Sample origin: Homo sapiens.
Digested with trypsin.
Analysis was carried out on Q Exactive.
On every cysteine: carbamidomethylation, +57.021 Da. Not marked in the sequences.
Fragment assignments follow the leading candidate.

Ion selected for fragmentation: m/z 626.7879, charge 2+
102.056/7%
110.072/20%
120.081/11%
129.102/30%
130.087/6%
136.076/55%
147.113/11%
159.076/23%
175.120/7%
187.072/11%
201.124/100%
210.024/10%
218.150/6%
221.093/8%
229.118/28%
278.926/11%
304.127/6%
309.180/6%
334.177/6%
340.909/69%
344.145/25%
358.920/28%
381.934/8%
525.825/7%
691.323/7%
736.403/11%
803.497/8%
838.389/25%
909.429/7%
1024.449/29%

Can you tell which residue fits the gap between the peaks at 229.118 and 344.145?
Gap of 115.027 observed, consistent with residue mass 115.027 for aspartate (D).

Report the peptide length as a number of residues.
It contains 11 residues.

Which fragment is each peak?
201.124 a2, 129.102 y1-H2O, 1024.449 y9, 229.118 b2, 344.145 b3, 838.389 y7, 159.076 internal DA-CO, 187.072 internal DA, 120.081 F immonium, 147.113 y1, 691.323 y6, 909.429 y8, 102.056 E immonium, 218.150 y2, 130.087 y1-NH3

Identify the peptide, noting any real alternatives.
  DLDAFENETAK	99%